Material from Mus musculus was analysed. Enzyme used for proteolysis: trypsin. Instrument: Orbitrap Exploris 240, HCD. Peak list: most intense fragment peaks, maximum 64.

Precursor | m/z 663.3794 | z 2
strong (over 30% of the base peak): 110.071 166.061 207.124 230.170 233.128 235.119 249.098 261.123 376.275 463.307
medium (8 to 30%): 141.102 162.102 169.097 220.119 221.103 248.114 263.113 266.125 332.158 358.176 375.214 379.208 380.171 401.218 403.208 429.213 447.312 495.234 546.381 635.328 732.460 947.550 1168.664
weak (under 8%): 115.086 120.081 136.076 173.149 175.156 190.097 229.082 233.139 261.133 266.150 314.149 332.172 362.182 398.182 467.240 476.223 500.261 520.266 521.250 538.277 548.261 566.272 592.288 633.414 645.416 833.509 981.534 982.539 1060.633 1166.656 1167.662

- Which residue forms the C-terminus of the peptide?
  Residue: lysine (K).

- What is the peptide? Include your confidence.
  QHINTWVAK(+229.16) (confidence 0.99)

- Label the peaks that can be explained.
  230.170 tag ion
376.275 y1
249.098 b2-NH3
110.071 Imm-H
447.312 y2
546.381 y3
248.114 b2-H2O
947.550 y6
732.460 y4
266.125 b2
379.208 b3
833.509 y5
1060.633 y7
362.182 b3-NH3
476.223 b4-NH3

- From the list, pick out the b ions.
  b2 and b3.

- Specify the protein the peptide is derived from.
  Serpin B6 (Serpinb6, Q60854), residues 134 to 142; it is shared, with other genes numbering 2.